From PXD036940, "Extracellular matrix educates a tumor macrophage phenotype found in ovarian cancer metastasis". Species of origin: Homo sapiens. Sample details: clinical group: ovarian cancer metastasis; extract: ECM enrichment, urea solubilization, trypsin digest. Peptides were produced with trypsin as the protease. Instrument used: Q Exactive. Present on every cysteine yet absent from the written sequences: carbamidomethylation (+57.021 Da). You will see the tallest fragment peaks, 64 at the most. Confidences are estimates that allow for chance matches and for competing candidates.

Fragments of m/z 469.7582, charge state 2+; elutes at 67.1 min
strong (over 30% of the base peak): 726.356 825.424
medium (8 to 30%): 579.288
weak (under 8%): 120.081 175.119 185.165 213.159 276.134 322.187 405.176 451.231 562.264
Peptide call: IVFQEFR (confidence 99%)
Calculated mass: 937.5022 Da; Backbone bonds with an ion: 6 of 6; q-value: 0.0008
Marked peaks: 726.356 [y5], 825.424 [y6], 579.288 [y4], 322.187 [y2], 185.165 [a2], 451.231 [y3], 562.264 [y4-NH3], 120.081 [immonium F], 405.176 [int(FQE)], 175.119 [y1], 276.134 [int(FQ)], 213.159 [b2]